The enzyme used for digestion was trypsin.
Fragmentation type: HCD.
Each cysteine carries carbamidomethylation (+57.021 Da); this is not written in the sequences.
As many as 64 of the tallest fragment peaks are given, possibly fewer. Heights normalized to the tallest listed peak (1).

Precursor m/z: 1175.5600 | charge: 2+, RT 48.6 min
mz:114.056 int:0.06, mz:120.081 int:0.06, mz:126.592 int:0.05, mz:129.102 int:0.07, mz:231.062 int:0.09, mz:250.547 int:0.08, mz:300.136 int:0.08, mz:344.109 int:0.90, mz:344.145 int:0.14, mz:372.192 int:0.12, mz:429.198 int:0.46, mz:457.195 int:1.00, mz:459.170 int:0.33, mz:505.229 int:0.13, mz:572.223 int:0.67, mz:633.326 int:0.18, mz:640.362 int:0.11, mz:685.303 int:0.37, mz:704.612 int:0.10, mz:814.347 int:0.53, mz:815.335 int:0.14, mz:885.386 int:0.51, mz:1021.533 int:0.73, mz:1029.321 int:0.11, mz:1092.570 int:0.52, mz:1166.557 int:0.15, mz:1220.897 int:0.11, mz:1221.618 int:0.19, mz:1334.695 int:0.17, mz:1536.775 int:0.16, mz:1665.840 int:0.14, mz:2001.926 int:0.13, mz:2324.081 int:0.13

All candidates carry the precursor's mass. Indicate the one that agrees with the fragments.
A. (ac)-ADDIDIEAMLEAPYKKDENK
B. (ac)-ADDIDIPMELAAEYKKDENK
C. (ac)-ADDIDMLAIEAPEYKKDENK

Answer: A
Matches among the b and y ions: 15 for A, 8 for B and 7 for C.

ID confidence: 99%
Labelled peaks:
* 505.23 = y4
* 633.33 = y5
* 1021.53 = y8
* 1092.57 = y9
* 1221.62 = y10
* 1334.70 = y11
* 1536.78 = y13
* 1665.84 = y14
* 114.06 = b1
* 344.11 = b3
* 457.20 = b4
* 572.22 = b5
* 685.30 = b6
* 814.35 = b7
* 885.39 = b8
* 129.10 = y1-H2O
* 372.19 = y3-H2O
* 429.20 = a4
* 1166.56 = precursor-H2O(2+)
* 231.06 = internal DD
* 344.15 = internal DDI
* 459.17 = internal DDID